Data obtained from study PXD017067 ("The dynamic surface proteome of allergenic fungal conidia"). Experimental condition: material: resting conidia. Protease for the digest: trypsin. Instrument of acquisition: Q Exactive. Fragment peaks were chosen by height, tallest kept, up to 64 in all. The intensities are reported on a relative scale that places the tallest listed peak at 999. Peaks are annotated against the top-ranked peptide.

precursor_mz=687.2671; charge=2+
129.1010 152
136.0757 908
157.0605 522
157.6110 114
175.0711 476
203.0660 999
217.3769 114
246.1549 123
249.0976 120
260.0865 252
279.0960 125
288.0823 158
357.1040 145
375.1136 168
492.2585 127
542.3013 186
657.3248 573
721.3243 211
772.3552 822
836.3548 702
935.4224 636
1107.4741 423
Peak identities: 136.0757: immonium Y, 175.0711: a2, 203.0660: b2, 246.1549: y2, 260.0865: b3, 279.0960: DY internal, 288.0823: DGD internal, 357.1040: b4-H2O, 375.1136: b4, 492.2585: y4, 542.3013: y5-CH4SO, 657.3248: y6-CH4SO, 721.3243: y6, 772.3552: y7-CH4SO, 836.3548: y7, 935.4224: y8-CH4SO, 1107.4741: y10-CH4SO
Rank 1: SDGDYDDNVM[+15.9949]AR
Match probability: 99%
Modifications: oxidation on M10 | Precursor mass error: -0.3 ppm | Bond coverage: 7 of 11 | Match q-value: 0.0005 | Protein match: FAD-linked oxidoreductase fmqD (fmqD, Q4WLW6) | Order not fixed by the main ion series: S1-D2, D7-N8, V9-M10, A11-R12